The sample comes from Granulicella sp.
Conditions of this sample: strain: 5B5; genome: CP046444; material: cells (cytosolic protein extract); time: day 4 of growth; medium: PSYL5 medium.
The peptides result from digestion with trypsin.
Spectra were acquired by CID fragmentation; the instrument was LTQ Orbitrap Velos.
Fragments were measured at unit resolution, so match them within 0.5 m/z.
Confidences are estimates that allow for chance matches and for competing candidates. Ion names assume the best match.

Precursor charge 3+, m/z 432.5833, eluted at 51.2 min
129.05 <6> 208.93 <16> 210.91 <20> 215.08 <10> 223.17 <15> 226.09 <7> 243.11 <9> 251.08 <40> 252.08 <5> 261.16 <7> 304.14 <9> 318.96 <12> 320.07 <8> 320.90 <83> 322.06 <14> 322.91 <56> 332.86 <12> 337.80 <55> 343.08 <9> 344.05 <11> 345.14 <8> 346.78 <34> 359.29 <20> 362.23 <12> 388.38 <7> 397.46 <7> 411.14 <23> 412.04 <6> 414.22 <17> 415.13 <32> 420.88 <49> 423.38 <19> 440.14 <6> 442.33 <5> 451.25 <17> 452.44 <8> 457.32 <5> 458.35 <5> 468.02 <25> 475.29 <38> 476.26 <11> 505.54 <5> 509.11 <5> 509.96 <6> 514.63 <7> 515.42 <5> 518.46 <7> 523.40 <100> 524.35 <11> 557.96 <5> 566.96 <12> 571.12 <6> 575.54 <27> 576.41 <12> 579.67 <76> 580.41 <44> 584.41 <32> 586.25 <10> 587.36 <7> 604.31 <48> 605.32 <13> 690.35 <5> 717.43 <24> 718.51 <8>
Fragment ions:
y2: 261.16
y3: 362.23
y4: 475.29
y5: 604.31
y6: 717.43
y6++: 359.29
y7++: 423.38
y9++: 523.40
y10++: 579.67
b2: 251.08
b4: 451.25
b6++: 346.78
b7++: 411.14
b8++: 468.02
b9++: 518.46
b10++: 575.54
y2-H2O: 243.11
y4-H2O: 457.32
b3-H2O: 304.14
b6-H2O++: 337.80
a2: 223.17
y4 isotope: 476.26
y5 isotope: 605.32
y6 isotope: 718.51
Top candidate: HLAEKLELTNK (very high, 99%)
Modified residues: none; Monoisotopic mass: 1294.7245 Da; Mass error: +2.8 ppm; Share of listed intensity explained: 52%; Bonds covered: 9 of 10; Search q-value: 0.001; Protein match: Viral histone-like protein (HDF16_003029, A0A7W7ZE98); Location: 13-23; Neutral mass: 1294.728 Da; Order not shown by the fragments: A3-E4